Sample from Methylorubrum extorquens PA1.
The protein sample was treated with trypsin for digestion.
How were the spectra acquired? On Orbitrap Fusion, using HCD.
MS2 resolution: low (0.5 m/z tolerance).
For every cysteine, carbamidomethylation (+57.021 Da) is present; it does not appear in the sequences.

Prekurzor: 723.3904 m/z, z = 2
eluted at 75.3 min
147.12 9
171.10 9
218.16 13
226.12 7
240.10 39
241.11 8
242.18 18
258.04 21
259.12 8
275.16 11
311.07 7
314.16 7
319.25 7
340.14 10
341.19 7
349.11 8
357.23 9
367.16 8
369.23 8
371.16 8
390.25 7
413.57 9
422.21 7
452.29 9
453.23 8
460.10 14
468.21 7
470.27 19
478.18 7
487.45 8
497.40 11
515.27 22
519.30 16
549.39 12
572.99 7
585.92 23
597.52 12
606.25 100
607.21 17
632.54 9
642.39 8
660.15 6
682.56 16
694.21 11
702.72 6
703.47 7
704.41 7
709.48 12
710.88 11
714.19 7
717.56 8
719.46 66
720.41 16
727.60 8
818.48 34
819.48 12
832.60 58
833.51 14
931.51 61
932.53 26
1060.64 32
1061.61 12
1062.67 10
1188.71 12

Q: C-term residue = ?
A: The residue is lysine (K).

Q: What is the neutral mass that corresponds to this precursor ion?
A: 1444.766 Da, i.e. (m/z − 1.00728) × 2.

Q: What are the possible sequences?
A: GSIQEVLLGAEMAK
ID confidence: confident
Next best: none close

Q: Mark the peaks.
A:
y1 +K 147.12
y2 +A 218.16
y3 +M 349.11
y4 +E 478.18
y5 +A 549.39
y6 +G 606.25
y7 +L 719.46
y8 +L 832.60
y9 +V 931.51
y10 +E 1060.64
y11 +Q 1188.71
b3 +GSI 258.04
b5 +QE 515.27
b7 +VL 727.60
y12-H2O^2 642.39
b3-H2O 240.10
b4-NH3 369.23
b5-H2O 497.40
b6-NH3 597.52
b7-H2O 709.48
a5 487.45
y6 M+1 607.21
y7 M+1 720.41
y8 M+1 833.51
y9 M+1 932.53
y10 M+1 1061.61

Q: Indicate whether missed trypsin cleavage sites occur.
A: Missed cleavages: none.

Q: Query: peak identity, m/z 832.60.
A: m/z 832.60 is due to y8, that is, the last 8 residues (LLGAEMAK), charge 1+.